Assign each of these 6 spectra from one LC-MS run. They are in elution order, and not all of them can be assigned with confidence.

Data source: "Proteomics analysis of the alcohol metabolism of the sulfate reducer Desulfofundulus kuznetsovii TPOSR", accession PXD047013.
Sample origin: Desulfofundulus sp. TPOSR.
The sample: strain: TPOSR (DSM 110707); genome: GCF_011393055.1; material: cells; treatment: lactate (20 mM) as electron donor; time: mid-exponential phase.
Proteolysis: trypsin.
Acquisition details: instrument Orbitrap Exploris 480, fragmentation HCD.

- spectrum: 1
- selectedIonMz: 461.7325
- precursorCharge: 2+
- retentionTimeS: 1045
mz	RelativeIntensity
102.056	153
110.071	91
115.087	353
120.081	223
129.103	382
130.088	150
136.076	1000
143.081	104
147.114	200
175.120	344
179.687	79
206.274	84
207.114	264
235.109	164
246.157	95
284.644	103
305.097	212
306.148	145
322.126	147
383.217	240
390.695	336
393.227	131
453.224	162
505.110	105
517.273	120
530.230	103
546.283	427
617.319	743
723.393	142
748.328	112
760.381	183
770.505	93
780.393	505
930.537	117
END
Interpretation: AAYAYHAR
Confidence: 0.99
Monoisotopic mass: 921.4457 Da
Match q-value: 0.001
Neutral mass: 921.450 Da
Order not shown by the fragments: none
Explained peaks: 110.07 imm H | 115.09 a2 | 136.08 imm Y | 143.08 b2 | 175.12 y1 | 207.11 int AY-CO | 235.11 int AY | 246.16 y2 | 306.15 b3 | 383.22 y3 | 390.70 y6^2+ | 453.22 precursor-NH3^2+ | 546.28 y4 | 617.32 y5 | 780.39 y6

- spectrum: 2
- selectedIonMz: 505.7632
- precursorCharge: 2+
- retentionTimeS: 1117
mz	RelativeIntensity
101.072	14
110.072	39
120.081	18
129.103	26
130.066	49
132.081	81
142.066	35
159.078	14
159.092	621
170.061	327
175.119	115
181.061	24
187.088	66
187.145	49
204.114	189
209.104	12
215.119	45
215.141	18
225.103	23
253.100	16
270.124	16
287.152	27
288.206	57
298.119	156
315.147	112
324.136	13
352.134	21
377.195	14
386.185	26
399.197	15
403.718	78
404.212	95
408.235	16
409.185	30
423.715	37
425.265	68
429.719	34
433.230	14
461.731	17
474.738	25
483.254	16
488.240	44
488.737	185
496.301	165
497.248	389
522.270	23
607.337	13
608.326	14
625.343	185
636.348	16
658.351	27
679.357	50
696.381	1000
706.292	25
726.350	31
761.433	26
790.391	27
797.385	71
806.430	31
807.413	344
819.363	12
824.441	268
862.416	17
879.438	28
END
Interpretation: WQAEAHIR
Confidence: 0.99
Monoisotopic mass: 1009.5094 Da
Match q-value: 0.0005
Neutral mass: 1009.512 Da
Order not shown by the fragments: none
Explained peaks: 101.07 imm Q | 110.07 imm H | 159.09 imm W | 175.12 y1 | 209.10 int AH | 287.15 a2 | 288.21 y2 | 298.12 b2-NH3 | 315.15 b2 | 386.19 b3 | 403.72 y7-H2O^2+ | 404.21 y7-NH3^2+ | 408.24 y3-NH3 | 409.19 int AEAH | 425.27 y3 | 496.30 y4 | 497.25 precursor-NH3^2+ | 607.34 y5-H2O | 625.34 y5 | 679.36 y6-NH3 | 696.38 y6 | 706.29 b6-NH3 | 806.43 y7-H2O | 807.41 y7-NH3 | 824.44 y7

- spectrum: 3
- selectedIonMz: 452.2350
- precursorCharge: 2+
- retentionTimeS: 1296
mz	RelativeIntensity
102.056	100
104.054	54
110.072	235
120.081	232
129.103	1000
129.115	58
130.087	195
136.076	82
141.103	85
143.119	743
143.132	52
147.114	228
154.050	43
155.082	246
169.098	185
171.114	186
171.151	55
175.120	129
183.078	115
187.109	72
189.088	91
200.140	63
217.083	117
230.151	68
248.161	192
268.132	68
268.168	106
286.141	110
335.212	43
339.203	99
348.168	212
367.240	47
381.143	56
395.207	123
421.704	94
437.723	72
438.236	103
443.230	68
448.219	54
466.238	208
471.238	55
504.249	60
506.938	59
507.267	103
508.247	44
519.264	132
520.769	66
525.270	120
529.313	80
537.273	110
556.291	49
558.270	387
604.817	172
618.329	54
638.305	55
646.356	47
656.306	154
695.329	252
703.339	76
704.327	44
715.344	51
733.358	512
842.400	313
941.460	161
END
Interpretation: no reliable match
Neutral mass: 902.455 Da

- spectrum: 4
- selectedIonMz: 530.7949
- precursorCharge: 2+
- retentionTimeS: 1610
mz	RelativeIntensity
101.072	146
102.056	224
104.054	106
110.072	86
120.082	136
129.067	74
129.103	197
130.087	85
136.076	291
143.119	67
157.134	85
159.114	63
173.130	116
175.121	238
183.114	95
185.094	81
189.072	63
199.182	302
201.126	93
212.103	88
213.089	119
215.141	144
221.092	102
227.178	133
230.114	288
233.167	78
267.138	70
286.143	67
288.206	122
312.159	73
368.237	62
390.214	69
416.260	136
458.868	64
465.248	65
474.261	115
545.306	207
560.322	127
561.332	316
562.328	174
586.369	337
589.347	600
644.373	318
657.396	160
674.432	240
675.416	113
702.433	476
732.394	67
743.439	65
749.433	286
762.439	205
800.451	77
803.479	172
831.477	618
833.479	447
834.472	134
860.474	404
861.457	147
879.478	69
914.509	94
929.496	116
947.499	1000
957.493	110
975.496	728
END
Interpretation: ISE(-h2o)YGLQLR
Confidence: 0.85
Monoisotopic mass: 1059.5713 Da
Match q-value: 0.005
Neutral mass: 1059.575 Da
Order not shown by the fragments: G5-L6
Explained peaks: 101.07 imm Q | 136.08 imm Y | 173.13 a2 | 175.12 y1 | 183.11 b2-H2O | 201.13 b2 | 288.21 y2 | 312.16 b3 | 416.26 y3 | 465.25 y8-H2O^2+ | 474.26 y8^2+ | 586.37 y5 | 732.39 y6-NH3 | 749.43 y6 | 860.47 y7 | 929.50 y8-H2O | 947.50 y8

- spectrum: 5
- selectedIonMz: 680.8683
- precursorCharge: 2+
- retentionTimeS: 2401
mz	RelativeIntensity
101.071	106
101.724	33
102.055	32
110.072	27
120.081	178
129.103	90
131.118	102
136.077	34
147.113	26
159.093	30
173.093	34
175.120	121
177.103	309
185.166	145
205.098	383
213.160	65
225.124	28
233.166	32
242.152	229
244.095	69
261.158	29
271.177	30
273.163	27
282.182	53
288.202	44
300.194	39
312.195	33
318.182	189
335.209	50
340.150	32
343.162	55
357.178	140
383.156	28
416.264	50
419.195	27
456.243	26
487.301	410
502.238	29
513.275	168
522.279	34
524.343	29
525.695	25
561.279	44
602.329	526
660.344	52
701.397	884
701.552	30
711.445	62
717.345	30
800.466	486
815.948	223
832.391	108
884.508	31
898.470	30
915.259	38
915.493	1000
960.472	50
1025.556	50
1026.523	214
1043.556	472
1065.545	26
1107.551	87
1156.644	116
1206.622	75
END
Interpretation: GFLQDVVDAQIR
Confidence: 0.99
Monoisotopic mass: 1359.7147 Da
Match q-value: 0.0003
Neutral mass: 1359.722 Da
Order not shown by the fragments: G1-F2
Explained peaks: 101.07 imm Q | 120.08 imm F | 175.12 y1 | 177.10 a2 | 205.10 b2 | 233.17 int FL-CO | 242.15 int LQ | 244.10 int QD | 261.16 int FL | 271.18 y2-NH3 | 288.20 y2 | 318.18 b3 | 343.16 int QDV | 357.18 int LQD | 416.26 y3 | 487.30 y4 | 513.28 y9-H2O^2+ | 522.28 y9^2+ | 602.33 y5 | 660.34 b6 | 701.40 y6 | 800.47 y7 | 898.47 y8-NH3 | 915.49 y8 | 1026.52 y9-NH3 | 1043.56 y9 | 1156.64 y10

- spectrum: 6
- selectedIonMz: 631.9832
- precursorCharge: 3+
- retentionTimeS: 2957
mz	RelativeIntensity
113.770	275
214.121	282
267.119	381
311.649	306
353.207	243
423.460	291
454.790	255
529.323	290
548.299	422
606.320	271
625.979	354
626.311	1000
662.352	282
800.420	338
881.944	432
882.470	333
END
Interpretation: MYEFIDKLFNVALPR and a calcium ion in place of two protons (+37.947 Da), position not fixed by the fragments
Confidence: 0.40
Neutral mass: 1892.928 Da
Explained peaks: 267.12 a2 | 529.32 y9^2+ | 625.98 precursor-H2O^3+ | 626.31 precursor-NH3^3+ | 662.35 y11^2+ | 800.42 y13^2+ | 881.94 y14^2+